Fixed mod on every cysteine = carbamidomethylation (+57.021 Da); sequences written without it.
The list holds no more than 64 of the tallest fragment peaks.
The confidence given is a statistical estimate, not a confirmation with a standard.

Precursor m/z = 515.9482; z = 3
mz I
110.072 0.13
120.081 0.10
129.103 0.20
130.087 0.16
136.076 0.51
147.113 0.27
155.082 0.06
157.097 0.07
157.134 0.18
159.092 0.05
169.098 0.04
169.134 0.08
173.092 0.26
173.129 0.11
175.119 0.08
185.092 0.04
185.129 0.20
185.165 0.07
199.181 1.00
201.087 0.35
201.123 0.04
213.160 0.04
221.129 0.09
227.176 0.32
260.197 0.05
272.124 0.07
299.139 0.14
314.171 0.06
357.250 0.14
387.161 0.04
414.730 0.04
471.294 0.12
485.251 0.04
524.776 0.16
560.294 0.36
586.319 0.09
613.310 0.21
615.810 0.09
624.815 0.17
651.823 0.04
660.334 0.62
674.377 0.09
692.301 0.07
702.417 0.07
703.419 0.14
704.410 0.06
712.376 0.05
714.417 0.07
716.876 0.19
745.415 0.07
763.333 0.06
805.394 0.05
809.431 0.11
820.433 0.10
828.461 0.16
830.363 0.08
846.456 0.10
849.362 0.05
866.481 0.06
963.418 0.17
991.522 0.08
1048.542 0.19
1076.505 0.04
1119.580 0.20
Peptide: LLAEAGYNKDNPLK
Confidence in the match: very strong
Chemical formula: C69H112N18O22; Precursor error: +1.9 ppm; Share of listed intensity explained: 69%; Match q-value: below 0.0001; From protein: Periplasmic oligopeptide-binding protein OppA (oppA, A0A6L9JM17); Species: Photorhabdus laumondii
Peak annotations:
199.181,a2
660.334,y12^2+
136.076,immonium Y
560.294,y10^2+
201.087,internal AE
227.176,b2
147.113,y1
173.092,internal AE-CO
129.103,y1-H2O
185.129,internal LA
1119.580,y10
1048.542,y9
716.876,y13^2+
157.134,internal LA-CO
624.815,y11^2+
828.461,y7
524.776,y9^2+
130.087,y1-NH3
357.250,y3
471.294,y4
586.319,y5
615.810,y11-H2O^2+
991.522,y8
272.124,internal AEA
714.417,y6
314.171,internal LAE
260.197,y2
651.823,y12-NH3^2+
414.730,y7^2+

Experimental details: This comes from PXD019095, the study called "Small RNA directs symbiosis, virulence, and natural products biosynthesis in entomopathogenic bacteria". The origin of the sample is Photorhabdus laumondii. Enzymatic digestion was performed using trypsin. The mass spectrometer used for acquisition was Q Exactive.